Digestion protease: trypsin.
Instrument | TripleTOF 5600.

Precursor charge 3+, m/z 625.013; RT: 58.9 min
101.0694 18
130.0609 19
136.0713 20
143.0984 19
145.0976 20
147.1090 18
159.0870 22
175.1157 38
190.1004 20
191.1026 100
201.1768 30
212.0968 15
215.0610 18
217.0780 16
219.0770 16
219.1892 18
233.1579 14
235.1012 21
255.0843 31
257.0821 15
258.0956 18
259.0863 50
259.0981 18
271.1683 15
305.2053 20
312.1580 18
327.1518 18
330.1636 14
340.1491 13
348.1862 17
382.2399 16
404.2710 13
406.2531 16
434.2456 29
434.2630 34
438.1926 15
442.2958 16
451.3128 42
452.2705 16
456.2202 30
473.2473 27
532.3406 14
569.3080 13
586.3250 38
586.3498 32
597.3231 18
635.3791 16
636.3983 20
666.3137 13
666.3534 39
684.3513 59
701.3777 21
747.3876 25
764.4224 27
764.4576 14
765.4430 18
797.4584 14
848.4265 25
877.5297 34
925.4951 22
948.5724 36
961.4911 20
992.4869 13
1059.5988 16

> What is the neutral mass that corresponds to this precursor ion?
Result 1872.017 Da; calc: (m/z − 1.00728) × 3.

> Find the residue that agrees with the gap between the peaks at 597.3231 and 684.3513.
For a gap of 87.0282, the match is serine (S), with residue mass 87.0320.

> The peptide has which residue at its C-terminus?
That is arginine (R).

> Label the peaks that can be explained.
y1: 175.12
y5: 635.38
y6: 764.42
y7: 877.53
b1: 434.26
b2: 597.32
b3: 684.35
b5: 925.50
y9-NH3: 1059.60
y10-H2O++: 586.35
a1: 406.25
int LES-H2O: 312.16
int LES: 330.16

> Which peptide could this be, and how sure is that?
[iTRAQ8plex]-EYSLQALESFLLR (near certain, 99%)